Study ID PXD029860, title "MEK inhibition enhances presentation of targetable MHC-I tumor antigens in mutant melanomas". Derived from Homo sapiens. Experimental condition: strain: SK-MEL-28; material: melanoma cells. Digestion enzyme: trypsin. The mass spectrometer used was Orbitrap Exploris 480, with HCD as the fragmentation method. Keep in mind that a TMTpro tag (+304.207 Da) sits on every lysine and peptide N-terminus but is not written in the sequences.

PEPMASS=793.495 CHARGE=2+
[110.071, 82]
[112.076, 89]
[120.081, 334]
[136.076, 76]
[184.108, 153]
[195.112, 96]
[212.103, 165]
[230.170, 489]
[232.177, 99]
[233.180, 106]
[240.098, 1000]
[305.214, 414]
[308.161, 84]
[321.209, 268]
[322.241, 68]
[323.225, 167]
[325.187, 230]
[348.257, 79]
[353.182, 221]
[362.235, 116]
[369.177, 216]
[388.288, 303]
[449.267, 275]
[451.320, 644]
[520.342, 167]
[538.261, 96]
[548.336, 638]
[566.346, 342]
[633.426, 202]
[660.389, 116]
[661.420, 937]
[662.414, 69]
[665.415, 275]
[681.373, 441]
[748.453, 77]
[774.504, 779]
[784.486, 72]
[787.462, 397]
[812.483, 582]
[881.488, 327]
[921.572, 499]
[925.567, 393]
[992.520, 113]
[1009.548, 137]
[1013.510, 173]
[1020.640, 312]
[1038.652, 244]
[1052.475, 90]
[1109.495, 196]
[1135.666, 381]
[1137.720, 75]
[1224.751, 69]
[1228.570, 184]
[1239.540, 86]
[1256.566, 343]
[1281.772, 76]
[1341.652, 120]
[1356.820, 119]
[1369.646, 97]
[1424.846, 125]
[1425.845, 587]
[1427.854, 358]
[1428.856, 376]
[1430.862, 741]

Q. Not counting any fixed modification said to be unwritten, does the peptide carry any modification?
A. Nope.

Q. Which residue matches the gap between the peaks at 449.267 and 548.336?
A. The separation is 99.069, consistent with valine (V) at residue mass 99.068.

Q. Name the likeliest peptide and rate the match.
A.
1. GSVIIFVDK (almost certain)

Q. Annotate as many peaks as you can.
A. imm F (120.081) | tag ion (305.214) | b1 (362.235) | b2 (449.267) | y1 (451.320) | a3 (520.342) | b3 (548.336) | y2 (566.346) | a4 (633.426) | b4 (661.420) | y3 (665.415) | b5 (774.504) | p-H2O++ (784.486) | y4 (812.483) | b6 (921.572) | y5 (925.567) | b7 (1020.640) | y6 (1038.652) | b8 (1135.666) | y7 (1137.720) | y8 (1224.751)